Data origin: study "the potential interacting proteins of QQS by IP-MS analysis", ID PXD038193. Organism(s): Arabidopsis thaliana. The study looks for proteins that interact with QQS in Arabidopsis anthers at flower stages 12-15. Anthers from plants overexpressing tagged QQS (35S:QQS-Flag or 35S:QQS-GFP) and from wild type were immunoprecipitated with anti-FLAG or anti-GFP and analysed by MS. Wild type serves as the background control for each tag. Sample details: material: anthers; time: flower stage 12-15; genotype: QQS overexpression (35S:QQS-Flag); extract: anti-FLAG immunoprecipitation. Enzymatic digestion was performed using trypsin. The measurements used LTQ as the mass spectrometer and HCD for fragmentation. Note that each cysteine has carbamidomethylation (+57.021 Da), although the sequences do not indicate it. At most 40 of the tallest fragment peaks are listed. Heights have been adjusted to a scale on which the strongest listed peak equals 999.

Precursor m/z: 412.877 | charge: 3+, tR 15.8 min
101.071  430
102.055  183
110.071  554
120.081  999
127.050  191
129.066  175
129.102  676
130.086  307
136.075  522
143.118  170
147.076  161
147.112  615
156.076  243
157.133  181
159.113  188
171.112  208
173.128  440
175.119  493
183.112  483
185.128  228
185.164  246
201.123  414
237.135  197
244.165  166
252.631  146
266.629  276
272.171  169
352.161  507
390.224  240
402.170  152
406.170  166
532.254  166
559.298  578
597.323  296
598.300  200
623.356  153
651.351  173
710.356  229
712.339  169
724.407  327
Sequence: HVDPTQPTWR (0.90)
Formula: C55H81N17O16
Calculated monoisotopic mass: 1235.6047 Da
Backbone bonds with an ion: 4 of 9
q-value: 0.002
Stretches of unproven order: H1-V2, P4-Q6, P7-W9
Ion assignments: Imm-Q (101.071) | Imm-H (110.071) | y1 (175.119) | b2 (237.135) | b5-H2O²⁺ (266.629) | b3 (352.161) | b5-H2O (532.254) | y4 (559.298)